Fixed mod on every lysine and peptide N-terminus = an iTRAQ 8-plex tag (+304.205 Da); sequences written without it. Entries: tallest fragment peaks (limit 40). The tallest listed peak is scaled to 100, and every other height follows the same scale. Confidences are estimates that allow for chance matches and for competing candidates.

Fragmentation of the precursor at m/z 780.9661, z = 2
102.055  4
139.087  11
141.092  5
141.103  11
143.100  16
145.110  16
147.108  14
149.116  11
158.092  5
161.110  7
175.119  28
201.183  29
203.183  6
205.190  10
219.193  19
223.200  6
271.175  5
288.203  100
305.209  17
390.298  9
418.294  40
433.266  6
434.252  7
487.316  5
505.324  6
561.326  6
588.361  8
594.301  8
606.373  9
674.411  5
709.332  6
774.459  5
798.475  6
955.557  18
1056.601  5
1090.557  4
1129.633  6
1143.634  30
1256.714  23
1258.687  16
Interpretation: ISTPAVLTADLR
Estimated probability: 0.99
Lower-ranked matches: none close
Modified residues: only the fixed ones | Calculated monoisotopic mass: 1559.9190 Da | Precursor error: -0.8 ppm | Intensity explained: 53% | Backbone bonds with an ion: 6 of 11 | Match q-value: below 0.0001 | Protein match: Electron transfer flavoprotein subunit beta (A0A3Q1FQW4) | Species: Acanthochromis polyacanthus
Labelled peaks: y1-NH3 (158.092), y1 (175.119), y2-NH3 (271.175), y2 (288.203), cleaved tag (305.209), a1 (390.298), b1 (418.294), b2-H2O (487.316), b2 (505.324), b3-H2O (588.361), b3 (606.373), b5 (774.459), y9 (955.557), y10 (1056.601), y11 (1143.634)

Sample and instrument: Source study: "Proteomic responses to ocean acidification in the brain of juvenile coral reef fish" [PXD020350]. organism=Acanthochromis polyacanthus. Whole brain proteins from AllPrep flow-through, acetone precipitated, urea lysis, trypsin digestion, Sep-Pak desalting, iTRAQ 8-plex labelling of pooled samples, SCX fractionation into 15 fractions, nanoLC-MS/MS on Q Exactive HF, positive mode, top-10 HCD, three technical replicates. Sample conditions: material: whole brain; time: juvenile, 5 weeks old; extract: protein, tryptic peptides, SCX fractionated; mixed channels: control and elevated CO2 (short-term, long-term, inter-generational) for sensitive and tolerant parental phenotypes. Proteins were subjected to digestion with trypsin. What were the spectra measured on? Q Exactive HF.